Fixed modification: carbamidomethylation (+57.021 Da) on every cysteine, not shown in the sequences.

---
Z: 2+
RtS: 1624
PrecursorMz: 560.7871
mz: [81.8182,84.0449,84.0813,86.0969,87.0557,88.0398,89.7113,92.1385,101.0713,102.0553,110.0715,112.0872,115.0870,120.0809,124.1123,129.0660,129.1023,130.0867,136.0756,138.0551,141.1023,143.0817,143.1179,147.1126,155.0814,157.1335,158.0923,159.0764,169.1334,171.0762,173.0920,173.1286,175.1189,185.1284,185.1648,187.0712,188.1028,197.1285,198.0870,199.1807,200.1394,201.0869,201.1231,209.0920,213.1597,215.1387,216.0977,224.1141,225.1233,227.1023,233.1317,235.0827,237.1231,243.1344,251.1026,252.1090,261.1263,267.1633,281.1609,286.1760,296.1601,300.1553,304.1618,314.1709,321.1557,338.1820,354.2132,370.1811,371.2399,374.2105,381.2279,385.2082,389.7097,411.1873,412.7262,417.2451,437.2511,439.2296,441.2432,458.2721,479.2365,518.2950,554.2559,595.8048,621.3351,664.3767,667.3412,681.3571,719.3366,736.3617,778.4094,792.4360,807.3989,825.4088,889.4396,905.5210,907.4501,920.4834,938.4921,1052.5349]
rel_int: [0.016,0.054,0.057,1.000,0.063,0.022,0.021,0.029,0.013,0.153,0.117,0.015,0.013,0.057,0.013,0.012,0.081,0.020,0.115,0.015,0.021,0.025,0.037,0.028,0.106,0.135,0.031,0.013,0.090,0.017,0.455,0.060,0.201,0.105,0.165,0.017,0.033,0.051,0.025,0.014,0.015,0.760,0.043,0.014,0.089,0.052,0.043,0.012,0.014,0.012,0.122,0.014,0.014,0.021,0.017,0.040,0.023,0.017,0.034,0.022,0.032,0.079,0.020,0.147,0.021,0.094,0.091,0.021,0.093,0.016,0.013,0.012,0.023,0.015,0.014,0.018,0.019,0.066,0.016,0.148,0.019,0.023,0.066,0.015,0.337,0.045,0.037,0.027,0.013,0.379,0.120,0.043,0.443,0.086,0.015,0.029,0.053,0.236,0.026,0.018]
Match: AELADYSPVR (99%)
Mods: none | Molecular formula: C49H77N13O17 | Precursor error: +3.2 ppm | Share of listed intensity explained: 68% | Backbone bonds with an ion: 7 of 9 | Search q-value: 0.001 | Measured neutral mass: 1119.560 Da | Order taken from the database: A1-E2, P8-V9
What each peak is: 86.0969 -> Imm-L/I; 201.0869 -> b2; 173.0920 -> a2; 807.3989 -> y7; 736.3617 -> y6; 621.3351 -> y5; 920.4834 -> y8; 175.1189 -> y1; 102.0553 -> Imm-E; 458.2721 -> y4; 314.1709 -> b3; 157.1335 -> internal LA-CO; 136.0756 -> Imm-Y; 185.1284 -> internal LA; 371.2399 -> y3; 354.2132 -> y3-NH3; 169.1334 -> internal PV-CO; 300.1553 -> internal LAD; 84.0449 -> Imm-E-H2O; 215.1387 -> internal EL-CO; 197.1285 -> internal PV; 296.1601 -> b3-H2O; 158.0923 -> y1-NH3; 88.0398 -> Imm-D; 286.1760 -> a3; 243.1344 -> internal EL; 251.1026 -> internal YS; 187.0712 -> internal AD; 441.2432 -> y4-NH3; 112.0872 -> Imm-R-NH3; 225.1233 -> internal EL-H2O; 159.0764 -> internal AD-CO; 719.3366 -> y6-NH3; 385.2082 -> b4

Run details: The sample: organism: SEM1b microbial consortium (Ruminiclostridium thermocellum, Coprothermobacter proteolyticus, Methanothermobacter thermautotrophicus and others); material: cells from culture; medium: spruce cellulose medium; time: 23 h. Cleaved with trypsin. Note that the data were acquired on Q Exactive with HCD fragmentation.